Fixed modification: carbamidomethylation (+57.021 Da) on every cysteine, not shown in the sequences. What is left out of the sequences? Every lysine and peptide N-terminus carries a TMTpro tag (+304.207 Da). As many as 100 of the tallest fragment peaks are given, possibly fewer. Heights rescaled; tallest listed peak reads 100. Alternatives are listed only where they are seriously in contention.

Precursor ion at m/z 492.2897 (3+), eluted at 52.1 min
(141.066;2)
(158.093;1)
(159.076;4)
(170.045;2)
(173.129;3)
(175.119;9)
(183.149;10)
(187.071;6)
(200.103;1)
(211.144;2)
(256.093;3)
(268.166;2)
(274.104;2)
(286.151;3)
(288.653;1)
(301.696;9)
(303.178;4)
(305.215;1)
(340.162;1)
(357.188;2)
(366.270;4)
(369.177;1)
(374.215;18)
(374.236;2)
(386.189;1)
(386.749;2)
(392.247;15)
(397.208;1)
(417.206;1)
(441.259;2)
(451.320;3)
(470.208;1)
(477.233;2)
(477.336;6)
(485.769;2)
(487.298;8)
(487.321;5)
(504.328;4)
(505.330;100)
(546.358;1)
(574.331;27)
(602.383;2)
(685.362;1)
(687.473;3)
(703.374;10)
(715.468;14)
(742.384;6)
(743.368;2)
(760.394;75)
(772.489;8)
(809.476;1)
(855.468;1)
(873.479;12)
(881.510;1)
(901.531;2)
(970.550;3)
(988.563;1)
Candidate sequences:
#1 SLPIGESLAQR [very high, 99%]
Modifications: only the fixed ones
Mass error: -0.2 ppm
Bond coverage: 10 of 10
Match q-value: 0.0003
Species: Mus musculus
Specificity: one end was not made by the enzyme
Assigned peaks: b2 at 505.330 | y7 at 760.394 | y5 at 574.331 | y3 at 374.215 | b1 at 392.247 | b4 at 715.468 | y8 at 873.479 | y6 at 703.374 | internal-LP-CO at 183.149 | y1 at 175.119 | b5 at 772.489 | y4 at 487.298 | y7-H2O at 742.384 | a2 at 477.336 | internal-GE at 187.071 | b2-H2O at 487.321 | y2 at 303.178 | internal-GE-CO at 159.076 | a4 at 687.473 | y2-NH3 at 286.151 | internal-GES-H2O at 256.093 | y7-NH3 at 743.368 | y9++ at 485.769 | internal-LP at 211.144 | internal-GES at 274.104 | y3-NH3 at 357.188 | internal-PIG at 268.166 | b3 at 602.383 | b6 at 901.531 | y6-H2O at 685.362 | b7 at 988.563 | y1-NH3 at 158.093 | intact tag at 305.215 | internal-AQ at 200.103 | y8-H2O at 855.468 | internal-PIGE at 397.208

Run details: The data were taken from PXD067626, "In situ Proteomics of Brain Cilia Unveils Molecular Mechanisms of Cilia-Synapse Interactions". The sample originates from Mus musculus. Recorded for this sample: extract: streptavidin-enriched biotinylated proteins; fraction: fraction 6. Protease used: trypsin. Fragmentation was carried out by HCD.